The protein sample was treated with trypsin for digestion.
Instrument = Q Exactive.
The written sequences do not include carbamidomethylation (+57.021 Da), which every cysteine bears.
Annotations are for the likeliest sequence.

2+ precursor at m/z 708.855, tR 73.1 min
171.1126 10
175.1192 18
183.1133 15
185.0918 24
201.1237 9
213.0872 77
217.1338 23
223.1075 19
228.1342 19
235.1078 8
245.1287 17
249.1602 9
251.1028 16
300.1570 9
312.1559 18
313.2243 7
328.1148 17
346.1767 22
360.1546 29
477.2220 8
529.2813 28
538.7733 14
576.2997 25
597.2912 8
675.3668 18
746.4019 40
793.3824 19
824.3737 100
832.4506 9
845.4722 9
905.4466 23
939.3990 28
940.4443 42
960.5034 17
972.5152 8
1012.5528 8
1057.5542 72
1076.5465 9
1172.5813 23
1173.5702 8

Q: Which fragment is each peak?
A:
- y_5, 576.2997
- y_6, 675.3668
- y_7, 746.4019
- y_8, 845.4722
- y_9, 960.5034
- y_10, 1057.5542
- y_10++, 529.2813
- y_11, 1172.5813
- b_2, 245.1287
- b_3, 360.1546
- a_2, 217.1338
- PDV internal, 312.1559
- DPD internal, 328.1148

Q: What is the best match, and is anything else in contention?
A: FPDPDVAVNDTVK
Assignment confidence: 99%

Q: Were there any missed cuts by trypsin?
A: No site was missed.

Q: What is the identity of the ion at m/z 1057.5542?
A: m/z 1057.5542 corresponds to y_10, i.e. the last 10 residues (PDVAVNDTVK), charge 1+.

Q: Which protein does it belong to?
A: 40S ribosomal protein S4 (RS4, B8BVV7, Thalassiosira pseudonana), residues 149 to 161.

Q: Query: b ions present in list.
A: b2 and b3.